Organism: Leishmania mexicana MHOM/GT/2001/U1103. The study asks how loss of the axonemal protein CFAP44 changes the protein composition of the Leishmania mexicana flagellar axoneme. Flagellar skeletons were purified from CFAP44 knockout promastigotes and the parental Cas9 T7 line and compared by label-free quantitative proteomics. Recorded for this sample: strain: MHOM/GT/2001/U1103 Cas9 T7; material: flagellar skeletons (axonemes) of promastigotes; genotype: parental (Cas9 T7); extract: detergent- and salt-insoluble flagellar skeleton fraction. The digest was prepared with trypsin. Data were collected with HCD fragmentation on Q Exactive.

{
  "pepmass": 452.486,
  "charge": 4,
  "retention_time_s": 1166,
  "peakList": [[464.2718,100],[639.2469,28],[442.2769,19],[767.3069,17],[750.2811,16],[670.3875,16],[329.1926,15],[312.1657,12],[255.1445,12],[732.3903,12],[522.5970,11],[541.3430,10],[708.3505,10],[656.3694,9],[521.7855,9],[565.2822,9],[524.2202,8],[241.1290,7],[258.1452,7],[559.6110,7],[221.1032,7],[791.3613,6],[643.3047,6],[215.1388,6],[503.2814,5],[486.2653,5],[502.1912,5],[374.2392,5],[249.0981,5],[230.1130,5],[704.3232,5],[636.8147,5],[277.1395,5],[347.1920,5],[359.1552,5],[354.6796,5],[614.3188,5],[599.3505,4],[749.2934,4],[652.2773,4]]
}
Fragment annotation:
* 464.2718 = y8 2+
* 442.2769 = y4
* 670.3875 = y6
* 329.1926 = y3
* 312.1657 = y3-NH3
* 255.1445 = y2-NH3
* 522.5970 = y13 3+
* 541.3430 = y5
* 521.7855 = y9 2+
* 565.2822 = y14 3+
* 524.2202 = int HRDD
* 486.2653 = int TREV
* 502.1912 = int RDDD
* 636.8147 = y11 2+
Candidates: {"LQHRDDDTREVLGPR": "very strong"}
Explained intensity: 54%; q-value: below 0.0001; Taxon: Leishmania mexicana; Neutral mass: 1805.915 Da